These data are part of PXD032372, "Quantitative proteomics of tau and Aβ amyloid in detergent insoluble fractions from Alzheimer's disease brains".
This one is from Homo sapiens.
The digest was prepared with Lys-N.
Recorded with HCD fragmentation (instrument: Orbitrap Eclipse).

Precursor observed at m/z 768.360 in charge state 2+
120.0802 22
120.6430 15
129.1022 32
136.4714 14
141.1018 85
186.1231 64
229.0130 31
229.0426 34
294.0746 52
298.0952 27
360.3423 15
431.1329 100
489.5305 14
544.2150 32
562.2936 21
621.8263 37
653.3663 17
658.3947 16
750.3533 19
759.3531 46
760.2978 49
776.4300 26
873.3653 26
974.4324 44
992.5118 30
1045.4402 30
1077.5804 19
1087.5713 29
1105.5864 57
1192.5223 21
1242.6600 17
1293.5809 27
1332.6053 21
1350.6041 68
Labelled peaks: y2 +C(cam)D 294.07, y3 +H 431.13, y4 +L 544.22, y6 +SE 760.30, y7 +L 873.37, y8 +T 974.43, y10 +FA 1192.52, y11 +T 1293.58, y12 +G 1350.60, b1 +(cam)-K 186.12, b5 562.29, b7 +TL 776.43, b9 +SE 992.51, b10 +L 1105.59, b11 +H 1242.66, b11++ 621.83, y12-H2O 1332.61, b10-H2O 1087.57, parent-H2O++ 759.35, internal HC(cam) 298.10, imm(F) 120.08
ID: (cam)-KGTFATLSELHC(cam)D (confidence 0.45); or K(cam)GTFATLSELHC(cam)D (confidence 0.40)
Too few site-determining ions to place the modification firmly.
Protein match: Hemoglobin subunit beta (HBB, P68871)